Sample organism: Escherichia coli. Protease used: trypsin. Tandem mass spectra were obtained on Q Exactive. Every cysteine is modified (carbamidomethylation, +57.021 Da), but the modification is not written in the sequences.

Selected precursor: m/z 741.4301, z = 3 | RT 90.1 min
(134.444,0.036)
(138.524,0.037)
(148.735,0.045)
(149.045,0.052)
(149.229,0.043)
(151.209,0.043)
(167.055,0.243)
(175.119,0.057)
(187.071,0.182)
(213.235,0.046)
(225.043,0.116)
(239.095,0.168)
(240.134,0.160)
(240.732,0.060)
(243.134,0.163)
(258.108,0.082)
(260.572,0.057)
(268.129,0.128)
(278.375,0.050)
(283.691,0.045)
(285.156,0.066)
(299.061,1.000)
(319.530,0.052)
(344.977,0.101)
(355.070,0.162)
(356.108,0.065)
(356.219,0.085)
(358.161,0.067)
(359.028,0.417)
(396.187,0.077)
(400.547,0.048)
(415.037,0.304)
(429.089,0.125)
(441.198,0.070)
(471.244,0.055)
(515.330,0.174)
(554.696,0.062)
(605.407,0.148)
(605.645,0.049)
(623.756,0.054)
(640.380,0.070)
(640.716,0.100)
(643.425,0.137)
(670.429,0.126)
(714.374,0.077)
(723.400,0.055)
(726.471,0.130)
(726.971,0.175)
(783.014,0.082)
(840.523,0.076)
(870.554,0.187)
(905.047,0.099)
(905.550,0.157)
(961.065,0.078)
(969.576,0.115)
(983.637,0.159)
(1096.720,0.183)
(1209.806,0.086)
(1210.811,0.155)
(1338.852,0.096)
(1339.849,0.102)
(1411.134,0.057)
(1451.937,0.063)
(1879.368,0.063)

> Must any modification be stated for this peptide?
No, there is none to report.

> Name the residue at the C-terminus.
R (arginine).

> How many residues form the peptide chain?
Number of residues: 20.

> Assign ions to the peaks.
175.12 = y1; 187.07 = b2; 268.13 = b3-18; 285.16 = internal GVQ; 356.22 = internal ILE; 358.16 = internal EDI; 396.19 = b4-18; 471.24 = internal EDIL; 515.33 = y5; 605.41 = y11^2+; 643.43 = y6; 726.47 = y13^2+; 726.97 = y13^2+ 13C; 783.01 = y14^2+; 840.52 = y15^2+; 870.55 = y8; 905.05 = y16^2+; 905.55 = y16^2+ 13C; 983.64 = y9; 1096.72 = y10; 1209.81 = y11; 1338.85 = y12; 1339.85 = y12 13C; 1451.94 = y13

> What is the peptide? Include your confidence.
#1 EGVQEDILEILLNLKGLAVR (99%)

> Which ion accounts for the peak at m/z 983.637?
Identity of m/z 983.637: y9 - the last 9 residues (LNLKGLAVR), charge 1+.